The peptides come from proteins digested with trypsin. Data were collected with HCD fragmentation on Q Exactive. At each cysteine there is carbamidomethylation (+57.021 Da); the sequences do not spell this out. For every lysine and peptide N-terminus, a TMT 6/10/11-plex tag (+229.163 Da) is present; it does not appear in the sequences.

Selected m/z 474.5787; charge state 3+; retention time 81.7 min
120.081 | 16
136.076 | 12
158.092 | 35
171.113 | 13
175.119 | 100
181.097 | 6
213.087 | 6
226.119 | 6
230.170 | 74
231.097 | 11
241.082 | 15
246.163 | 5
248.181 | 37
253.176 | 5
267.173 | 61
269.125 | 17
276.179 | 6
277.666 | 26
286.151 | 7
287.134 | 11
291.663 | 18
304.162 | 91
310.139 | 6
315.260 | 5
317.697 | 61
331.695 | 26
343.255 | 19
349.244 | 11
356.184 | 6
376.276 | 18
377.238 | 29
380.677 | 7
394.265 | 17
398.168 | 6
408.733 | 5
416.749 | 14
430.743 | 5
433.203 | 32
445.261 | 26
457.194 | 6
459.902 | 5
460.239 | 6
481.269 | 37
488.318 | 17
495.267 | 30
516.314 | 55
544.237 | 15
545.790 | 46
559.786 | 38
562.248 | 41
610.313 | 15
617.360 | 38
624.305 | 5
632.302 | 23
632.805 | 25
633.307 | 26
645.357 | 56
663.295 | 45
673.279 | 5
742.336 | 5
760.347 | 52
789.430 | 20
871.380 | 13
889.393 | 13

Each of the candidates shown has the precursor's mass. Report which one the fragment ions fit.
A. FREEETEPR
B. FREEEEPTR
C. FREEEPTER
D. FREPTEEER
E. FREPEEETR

The peptide is FREPTEEER (D). b and y ions matched to peaks: 8 for A, 8 for B, 10 for C, 15 for D and 9 for E.

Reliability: 99%
Annotation: 175.12: y1, 304.16: y2, 433.20: y3, 562.25: y4, 663.30: y5, 760.35: y6, 380.68: y6^2+, 889.39: y7, 377.24: b1, 267.17: b2^2+, 331.70: b3^2+, 430.74: b5^2+, 495.27: b6^2+, 559.79: b7^2+, 624.31: b8^2+, 158.09: y1-NH3, 286.15: y2-H2O, 287.13: y2-NH3, 544.24: y4-H2O, 742.34: y6-H2O, 871.38: y7-H2O, 516.31: b2-NH3, 645.36: b3-NH3, 349.24: a1, 213.09: internal-TE-H2O, 231.10: internal-TE, 457.19: internal-EPTE, 120.08: imm F, 230.17: whole tag